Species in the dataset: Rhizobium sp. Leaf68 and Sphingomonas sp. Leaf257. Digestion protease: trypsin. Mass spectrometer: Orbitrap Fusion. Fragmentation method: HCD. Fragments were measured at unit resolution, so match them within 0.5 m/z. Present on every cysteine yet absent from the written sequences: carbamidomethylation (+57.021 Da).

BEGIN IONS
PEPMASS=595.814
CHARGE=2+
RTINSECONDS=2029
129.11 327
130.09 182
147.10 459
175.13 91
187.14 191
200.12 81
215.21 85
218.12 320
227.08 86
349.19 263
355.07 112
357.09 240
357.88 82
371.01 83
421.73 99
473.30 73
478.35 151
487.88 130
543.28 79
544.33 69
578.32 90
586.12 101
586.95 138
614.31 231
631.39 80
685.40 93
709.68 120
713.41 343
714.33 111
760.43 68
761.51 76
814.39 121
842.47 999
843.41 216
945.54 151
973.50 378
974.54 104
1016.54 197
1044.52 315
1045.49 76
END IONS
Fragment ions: 147.10 is y1, 218.12 is y2, 349.19 is y3, 478.35 is y4, 761.51 is y7, 543.28 is b5, 614.31 is b6, 713.41 is b7, 842.47 is b8, 421.73 is b8 2+, 973.50 is b9, 1044.52 is b10, 129.11 is y1-H2O, 200.12 is y2-H2O, 631.39 is y6-NH3, 227.08 is b2-NH3, 685.40 is a7, 1016.54 is a10, 814.39 is y8-H2O or a8, 586.95 is precursor-H2O 2+, 714.33 is b7 M+1, 843.41 is b8 M+1, 974.54 is b9 M+1, 1045.49 is b10 M+1
Peptide call: SRDALAVEMAK, almost certain, 99%
Modifications: none
Molecular formula: C49H87N15O17S
Bond coverage: 7 of 10
Protein: M13 family metallopeptidase (N4G62_01315, A0ABU5LL62)
Position in protein: 146-156
Precursor neutral mass: 1189.613 Da
Order not fixed by the main ion series: S1-A4